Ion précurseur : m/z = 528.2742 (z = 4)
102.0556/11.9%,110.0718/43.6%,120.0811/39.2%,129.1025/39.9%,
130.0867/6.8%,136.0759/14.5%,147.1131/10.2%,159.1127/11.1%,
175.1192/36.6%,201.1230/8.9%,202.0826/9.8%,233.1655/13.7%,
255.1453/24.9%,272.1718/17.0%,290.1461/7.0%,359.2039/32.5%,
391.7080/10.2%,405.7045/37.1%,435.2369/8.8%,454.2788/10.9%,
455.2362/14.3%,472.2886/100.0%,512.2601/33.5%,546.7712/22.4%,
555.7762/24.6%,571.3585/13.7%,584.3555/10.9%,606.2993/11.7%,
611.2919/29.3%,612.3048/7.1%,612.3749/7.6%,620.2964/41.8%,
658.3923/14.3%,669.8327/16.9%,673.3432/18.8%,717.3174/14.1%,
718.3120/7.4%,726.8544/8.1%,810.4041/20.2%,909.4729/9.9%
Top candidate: RPGQSFHVNSEVNSVLSPR - 0.99
Calculated monoisotopic mass: 2109.0715 Da
Mass error: -1.8 ppm
Intensity explained: 78%
Bonds covered: 13 of 18
Protein match: Pumilio homolog 1 (PUM1, Q14671)
Protein's organism: Homo sapiens
Order taken from the database: R1-F6
Annotated peaks:
102.0556/11.9% E immonium,110.0718/43.6% H immonium,120.0811/39.2% F immonium,129.1025/39.9% unassigned,
130.0867/6.8% unassigned,136.0759/14.5% unassigned,147.1131/10.2% unassigned,159.1127/11.1% unassigned,
175.1192/36.6% y1,201.1230/8.9% LS internal,202.0826/9.8% NS internal,233.1655/13.7% unassigned,
255.1453/24.9% y2-NH3,272.1718/17.0% y2,290.1461/7.0% unassigned,359.2039/32.5% y3,
391.7080/10.2% unassigned,405.7045/37.1% b7++,435.2369/8.8% unassigned,454.2788/10.9% y4-H2O,
455.2362/14.3% b8++,472.2886/100.0% y4,512.2601/33.5% b9++,546.7712/22.4% b10-H2O++,
555.7762/24.6% b10++,571.3585/13.7% y5,584.3555/10.9% unassigned,606.2993/11.7% unassigned,
611.2919/29.3% b11-H2O++,612.3048/7.1% unassigned,612.3749/7.6% unassigned,620.2964/41.8% b11++,
658.3923/14.3% y6,669.8327/16.9% b12++,673.3432/18.8% b6,717.3174/14.1% unassigned,
718.3120/7.4% unassigned,726.8544/8.1% b13++,810.4041/20.2% b7,909.4729/9.9% b8

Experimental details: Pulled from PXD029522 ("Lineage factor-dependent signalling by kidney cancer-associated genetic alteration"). Organism(s): Homo sapiens. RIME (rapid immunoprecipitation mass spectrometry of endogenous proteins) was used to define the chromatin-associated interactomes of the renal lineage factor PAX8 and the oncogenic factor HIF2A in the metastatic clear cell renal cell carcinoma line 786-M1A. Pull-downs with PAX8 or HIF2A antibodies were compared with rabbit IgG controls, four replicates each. The sample: material: cells; health: clear cell renal cell carcinoma; treatment: anti-PAX8 pull-down. Proteolysis: trypsin. Mass spectrometer Q Exactive, fragmentation HCD.